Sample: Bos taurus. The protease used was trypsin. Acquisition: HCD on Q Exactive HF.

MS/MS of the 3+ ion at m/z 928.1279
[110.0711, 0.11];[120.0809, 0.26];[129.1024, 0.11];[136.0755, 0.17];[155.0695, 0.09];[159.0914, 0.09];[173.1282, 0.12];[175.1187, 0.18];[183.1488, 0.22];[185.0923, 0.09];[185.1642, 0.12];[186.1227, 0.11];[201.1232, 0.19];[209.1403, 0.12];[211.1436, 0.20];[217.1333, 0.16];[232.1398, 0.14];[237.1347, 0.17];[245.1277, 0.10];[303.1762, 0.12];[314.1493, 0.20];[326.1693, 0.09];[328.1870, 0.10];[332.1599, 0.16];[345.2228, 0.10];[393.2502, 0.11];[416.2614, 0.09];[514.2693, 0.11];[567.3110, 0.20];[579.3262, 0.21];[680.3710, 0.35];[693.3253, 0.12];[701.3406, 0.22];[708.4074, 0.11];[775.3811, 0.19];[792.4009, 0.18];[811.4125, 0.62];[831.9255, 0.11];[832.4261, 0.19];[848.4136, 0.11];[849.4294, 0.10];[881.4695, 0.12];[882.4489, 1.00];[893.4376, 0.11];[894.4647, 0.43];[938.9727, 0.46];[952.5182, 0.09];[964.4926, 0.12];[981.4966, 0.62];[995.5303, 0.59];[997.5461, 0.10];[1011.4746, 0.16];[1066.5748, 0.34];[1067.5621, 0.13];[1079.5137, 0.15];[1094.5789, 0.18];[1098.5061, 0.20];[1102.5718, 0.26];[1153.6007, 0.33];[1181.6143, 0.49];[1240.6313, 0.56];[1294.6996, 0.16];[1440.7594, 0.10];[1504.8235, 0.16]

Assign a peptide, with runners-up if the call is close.
1) SEKENIFYSPFSISSALAMTYLGAR (near certain)

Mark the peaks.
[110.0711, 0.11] n/a;[120.0809, 0.26] imm. F;[129.1024, 0.11] n/a;[136.0755, 0.17] imm. Y;[155.0695, 0.09] n/a;[159.0914, 0.09] n/a;[173.1282, 0.12] int. SI-28;[175.1187, 0.18] y1;[183.1488, 0.22] n/a;[185.0923, 0.09] int. SP;[185.1642, 0.12] n/a;[186.1227, 0.11] n/a;[201.1232, 0.19] int. SI;[209.1403, 0.12] n/a;[211.1436, 0.20] n/a;[217.1333, 0.16] int. PF-28;[232.1398, 0.14] n/a;[237.1347, 0.17] n/a;[245.1277, 0.10] int. PF;[303.1762, 0.12] y3;[314.1493, 0.20] int. SPF-18;[326.1693, 0.09] n/a;[328.1870, 0.10] n/a;[332.1599, 0.16] int. SPF;[345.2228, 0.10] n/a;[393.2502, 0.11] n/a;[416.2614, 0.09] y4;[514.2693, 0.11] n/a;[567.3110, 0.20] n/a;[579.3262, 0.21] y5;[680.3710, 0.35] y6;[693.3253, 0.12] n/a;[701.3406, 0.22] b6;[708.4074, 0.11] n/a;[775.3811, 0.19] n/a;[792.4009, 0.18] n/a;[811.4125, 0.62] y7;[831.9255, 0.11] n/a;[832.4261, 0.19] n/a;[848.4136, 0.11] b7;[849.4294, 0.10] n/a;[881.4695, 0.12] n/a;[882.4489, 1.00] y8;[893.4376, 0.11] n/a;[894.4647, 0.43] n/a;[938.9727, 0.46] n/a;[952.5182, 0.09] n/a;[964.4926, 0.12] n/a;[981.4966, 0.62] n/a;[995.5303, 0.59] y9;[997.5461, 0.10] n/a;[1011.4746, 0.16] b8;[1066.5748, 0.34] y10;[1067.5621, 0.13] n/a;[1079.5137, 0.15] n/a;[1094.5789, 0.18] n/a;[1098.5061, 0.20] b9;[1102.5718, 0.26] n/a;[1153.6007, 0.33] y11;[1181.6143, 0.49] n/a;[1240.6313, 0.56] y12;[1294.6996, 0.16] n/a;[1440.7594, 0.10] y14;[1504.8235, 0.16] n/a